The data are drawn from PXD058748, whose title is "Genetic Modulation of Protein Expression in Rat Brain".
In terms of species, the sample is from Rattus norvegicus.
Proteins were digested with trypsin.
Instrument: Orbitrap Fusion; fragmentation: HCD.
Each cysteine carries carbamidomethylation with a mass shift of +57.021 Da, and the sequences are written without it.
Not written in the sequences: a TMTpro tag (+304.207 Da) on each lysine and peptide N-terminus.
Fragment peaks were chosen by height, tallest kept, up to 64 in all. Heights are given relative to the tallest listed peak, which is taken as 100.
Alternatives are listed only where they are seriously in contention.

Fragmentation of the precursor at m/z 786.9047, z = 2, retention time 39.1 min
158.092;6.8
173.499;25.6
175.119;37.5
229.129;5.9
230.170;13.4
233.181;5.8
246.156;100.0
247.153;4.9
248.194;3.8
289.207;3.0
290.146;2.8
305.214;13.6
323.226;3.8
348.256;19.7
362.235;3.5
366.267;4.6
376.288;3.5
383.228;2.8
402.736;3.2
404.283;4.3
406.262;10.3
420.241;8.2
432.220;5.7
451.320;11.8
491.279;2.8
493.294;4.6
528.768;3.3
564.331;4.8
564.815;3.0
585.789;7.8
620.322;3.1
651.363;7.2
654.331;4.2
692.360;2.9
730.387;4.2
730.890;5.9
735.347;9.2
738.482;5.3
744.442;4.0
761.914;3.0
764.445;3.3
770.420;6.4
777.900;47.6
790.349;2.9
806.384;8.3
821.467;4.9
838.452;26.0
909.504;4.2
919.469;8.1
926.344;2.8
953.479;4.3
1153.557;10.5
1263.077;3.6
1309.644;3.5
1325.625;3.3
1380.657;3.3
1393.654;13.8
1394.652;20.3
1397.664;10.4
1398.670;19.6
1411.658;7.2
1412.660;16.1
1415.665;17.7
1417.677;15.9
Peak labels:
m/z 175.119: y_1 +R
m/z 290.146: y_2 +D
m/z 654.331: y_5 +HNL
m/z 838.452: y_7 +AL
m/z 953.479: y_8 +D
m/z 1153.557: y_10 +AE
m/z 420.241: b_1 +D
m/z 491.279: b_2 +A
m/z 620.322: b_3 +E
m/z 735.347: b_4 +D
m/z 806.384: b_5 +A
m/z 919.469: b_6 +L
m/z 528.768: b_7 2+ +H
m/z 585.789: b_8 2+ +N
m/z 1398.670: b_10 +LD
m/z 158.092: y_1-NH3
m/z 777.900: precursor-H2O 2+
m/z 305.214: tag ion
Leading candidate: DAEDALHNLDR (90%)
Chemical formula: C59[13C]7H106N18[15N]2O24
Calculated monoisotopic mass: 1571.7864 Da
Error: +5.3 ppm
Share of listed intensity explained: 35%
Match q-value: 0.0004